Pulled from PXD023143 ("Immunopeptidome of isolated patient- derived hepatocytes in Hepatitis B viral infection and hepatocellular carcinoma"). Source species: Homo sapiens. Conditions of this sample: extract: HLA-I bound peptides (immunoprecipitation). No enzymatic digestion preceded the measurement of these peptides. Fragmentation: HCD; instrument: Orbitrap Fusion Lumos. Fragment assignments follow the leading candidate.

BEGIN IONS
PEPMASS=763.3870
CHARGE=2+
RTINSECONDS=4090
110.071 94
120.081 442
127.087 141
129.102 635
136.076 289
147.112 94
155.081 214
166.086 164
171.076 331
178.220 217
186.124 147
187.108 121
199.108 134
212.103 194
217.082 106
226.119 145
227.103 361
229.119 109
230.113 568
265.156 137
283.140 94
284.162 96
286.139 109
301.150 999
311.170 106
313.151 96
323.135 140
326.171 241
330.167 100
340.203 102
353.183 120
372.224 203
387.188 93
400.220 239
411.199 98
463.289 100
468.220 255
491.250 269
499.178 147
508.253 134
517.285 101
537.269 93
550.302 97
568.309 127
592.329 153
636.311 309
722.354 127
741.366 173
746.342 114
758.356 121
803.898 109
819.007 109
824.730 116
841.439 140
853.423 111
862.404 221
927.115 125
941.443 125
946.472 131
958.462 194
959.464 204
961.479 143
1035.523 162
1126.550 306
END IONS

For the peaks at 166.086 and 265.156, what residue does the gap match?
A difference of 99.070 is observed; it matches valine (V), residue mass 99.068.

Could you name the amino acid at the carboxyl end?
The residue is phenylalanine (F).

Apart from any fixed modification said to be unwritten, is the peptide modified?
None.

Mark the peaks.
| m/z | ion |
|---|---|
| 166.086 | y1 +F |
| 265.156 | y2 +V |
| 491.250 | y4 +PE |
| 958.462 | y8 |
| 1126.550 | y10 +PA |
| 230.113 | b2 +TQ |
| 301.150 | b3 +A |
| 400.220 | b4 +V |
| 568.309 | b6 +PA |
| 1035.523 | b10 |
| 941.443 | y8-NH3 |
| 212.103 | b2-H2O |
| 283.140 | b3-H2O |
| 550.302 | b6-H2O |
| 372.224 | a4 |
| 326.171 | internal PEV |
| 411.199 | internal APNQ |
| 468.220 | internal PNQQ |
| 508.253 | internal PAPNQ |
| 636.311 | internal PAPNQQ |
| 120.081 | imm F |
| 959.464 | y8 isotope |

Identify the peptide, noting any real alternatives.
TQAVPAPNQQPEVF
Estimated confidence: 0.99
Alternative assignments: none found